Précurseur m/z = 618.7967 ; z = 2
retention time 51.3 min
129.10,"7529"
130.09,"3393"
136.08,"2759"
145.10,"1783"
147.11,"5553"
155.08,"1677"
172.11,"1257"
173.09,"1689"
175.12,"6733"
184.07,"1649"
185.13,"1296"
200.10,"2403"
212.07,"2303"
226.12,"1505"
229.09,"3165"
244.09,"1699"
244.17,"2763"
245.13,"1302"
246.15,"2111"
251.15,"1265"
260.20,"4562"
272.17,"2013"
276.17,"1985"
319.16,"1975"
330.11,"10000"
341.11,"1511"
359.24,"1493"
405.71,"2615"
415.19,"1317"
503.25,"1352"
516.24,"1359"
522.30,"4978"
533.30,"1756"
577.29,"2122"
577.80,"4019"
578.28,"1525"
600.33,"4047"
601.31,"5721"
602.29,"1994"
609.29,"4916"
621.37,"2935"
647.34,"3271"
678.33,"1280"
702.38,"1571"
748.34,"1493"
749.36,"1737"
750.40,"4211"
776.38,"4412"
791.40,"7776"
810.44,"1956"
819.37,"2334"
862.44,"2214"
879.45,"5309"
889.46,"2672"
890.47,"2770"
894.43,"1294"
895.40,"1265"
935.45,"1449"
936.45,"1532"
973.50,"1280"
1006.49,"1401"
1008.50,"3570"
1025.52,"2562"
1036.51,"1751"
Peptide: NNEEEVYLAR
Assignment confidence: very high, 99%
Modified residues: none; Chemical formula: C52H81N15O20; Calculated mass: 1235.5782 Da; Precursor mass error: +0.5 ppm; Protein: non-specific serine/threonine protein kinase (Nek1, G3H3C3)
Peak assignments: y1 175.12, y7 879.45, y4 522.30, y8 1008.50, b2 229.09, y5 621.37, immonium Y 136.08, b2-NH3 212.07, y7-NH3 862.44, y2 246.15, b3-NH3 341.11, y3 359.24

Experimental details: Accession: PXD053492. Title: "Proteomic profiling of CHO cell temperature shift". The analysed material came from Cricetulus griseus. Sample details: strain: CHO-K1 (monoclonal antibody producing); material: cells; medium: SFM-II; treatment: 37 °C (no shift). Digestion enzyme: trypsin. The instrument in this experiment was Orbitrap Eclipse; ions were fragmented by HCD.